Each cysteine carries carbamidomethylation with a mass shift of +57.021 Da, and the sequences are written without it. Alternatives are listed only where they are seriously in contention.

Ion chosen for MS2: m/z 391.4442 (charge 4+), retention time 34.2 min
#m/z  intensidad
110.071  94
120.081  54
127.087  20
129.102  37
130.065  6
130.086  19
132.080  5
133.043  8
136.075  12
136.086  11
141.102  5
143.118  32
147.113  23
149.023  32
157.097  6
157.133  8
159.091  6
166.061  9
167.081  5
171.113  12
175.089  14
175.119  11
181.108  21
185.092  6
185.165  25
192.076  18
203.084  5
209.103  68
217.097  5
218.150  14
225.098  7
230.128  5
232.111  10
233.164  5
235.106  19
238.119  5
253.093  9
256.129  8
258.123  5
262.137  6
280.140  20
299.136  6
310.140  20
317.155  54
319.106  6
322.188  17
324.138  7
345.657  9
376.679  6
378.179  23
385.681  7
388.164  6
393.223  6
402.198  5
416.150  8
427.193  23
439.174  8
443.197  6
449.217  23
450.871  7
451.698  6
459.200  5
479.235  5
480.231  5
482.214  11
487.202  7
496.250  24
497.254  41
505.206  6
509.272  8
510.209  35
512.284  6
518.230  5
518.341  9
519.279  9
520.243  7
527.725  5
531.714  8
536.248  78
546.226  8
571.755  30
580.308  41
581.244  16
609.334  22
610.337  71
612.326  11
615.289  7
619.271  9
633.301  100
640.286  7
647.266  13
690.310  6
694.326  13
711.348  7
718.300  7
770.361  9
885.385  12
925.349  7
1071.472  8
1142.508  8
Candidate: VIAHAWDHPSACAK, very strong
Elemental formula: C69H103N21O19S; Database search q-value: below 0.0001; From protein: pyruvate carboxylase (MEDL_25754, A0A8S3RTJ0); Precursor neutral mass: 1561.748 Da
Peaks accounted for:
  110.07 H immonium
  129.10 y1-H2O
  130.09 y1-NH3
  133.04 C(cam) immonium
  147.11 y1
  159.09 W immonium
  185.17 a2
  218.15 y2
  238.12 int. PSA-H2O
  256.13 int. PSA
  280.14 int. AHA
  317.16 y6++
  319.11 int. SAC
  322.19 int. IAH
  376.68 y7-H2O++
  378.18 y3
  385.68 y7++
  393.22 int. IAHA
  427.19 y11+++
  439.17 int. WDH
  443.20 y8++
  449.22 y4
  450.87 y12+++
  510.21 int. HAWD
  527.73 y9-NH3++
  536.25 y5
  571.76 y10++
  615.29 y6-H2O
  633.30 y6
  640.29 y11++
  770.36 y7
  885.39 y8
  1071.47 y9
  1142.51 y10

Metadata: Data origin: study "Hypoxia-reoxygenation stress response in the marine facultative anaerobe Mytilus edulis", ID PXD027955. The biological material was derived from Mytilus edulis. Conditions of this sample: material: digestive gland mitochondria; extract: phosphoprotein enrichment; treatment: hypoxia-reoxygenation (10 min anoxia, 15 min reoxygenation). Protease used: trypsin. Data acquired on Q Exactive.